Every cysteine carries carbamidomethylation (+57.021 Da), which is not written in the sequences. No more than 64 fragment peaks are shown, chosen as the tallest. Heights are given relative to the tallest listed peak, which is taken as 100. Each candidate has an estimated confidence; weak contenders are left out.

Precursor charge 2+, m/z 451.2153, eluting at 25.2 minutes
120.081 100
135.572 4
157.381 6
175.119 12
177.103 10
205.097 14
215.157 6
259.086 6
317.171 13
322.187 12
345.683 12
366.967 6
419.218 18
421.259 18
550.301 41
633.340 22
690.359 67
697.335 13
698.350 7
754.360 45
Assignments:
ion	m/z
y1+	175.119
y2+	322.187
y3+	421.259
y4+	550.301
y5+	697.335
y6+	754.360
b2+	205.097
y5-CH4SO+	633.340
y6-CH4SO+	690.359
a2+	177.103
prec-CH4SO++	419.218
Imm-F	120.081
Assignment: FGM(+15.99)EVFR
ID confidence: very high
Formula: C41H60N10O11S
Theoretical neutral mass: 900.4164 Da
Mass error: -0.4 ppm
Share of listed intensity explained: 86%
Order taken from the database: none

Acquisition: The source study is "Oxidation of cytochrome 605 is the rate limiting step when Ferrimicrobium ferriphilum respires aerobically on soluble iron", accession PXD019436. Origin (species): Ferrimicrobium acidiphilum DSM 19497. Enzymatic digestion was performed using trypsin. Instrument and fragmentation method: Orbitrap Fusion, HCD.